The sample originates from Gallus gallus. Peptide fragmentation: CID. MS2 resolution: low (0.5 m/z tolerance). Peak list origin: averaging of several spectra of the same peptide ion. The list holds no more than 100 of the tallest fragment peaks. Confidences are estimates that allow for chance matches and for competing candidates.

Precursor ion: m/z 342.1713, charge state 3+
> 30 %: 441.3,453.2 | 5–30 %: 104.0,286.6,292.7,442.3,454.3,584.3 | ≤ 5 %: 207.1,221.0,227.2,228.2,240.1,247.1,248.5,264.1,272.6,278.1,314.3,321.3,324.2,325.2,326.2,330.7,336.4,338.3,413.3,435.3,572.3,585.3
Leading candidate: RANVMDYR, 99%
Modified residues: none | Calculated mass: 1023.4920 Da | Bonds covered: 2 of 7 | Protein match: Ovotransferrin (P02789) | Location: 594-601 | Residues whose order the peaks leave open: R1-V4, D6-R8
Peak assignments:
ion	m/z
immonium M	104.0
y(3)^2	227.2
b(5)^2	286.6
y(4)^2	292.7
a(3)	314.3
b(3)-NH3	325.2
b(4)	441.3
b(4) M+1	442.3
y(3)	453.2
y(3) M+1	454.3
b(5)	572.3
y(4)	584.3
y(4) M+1	585.3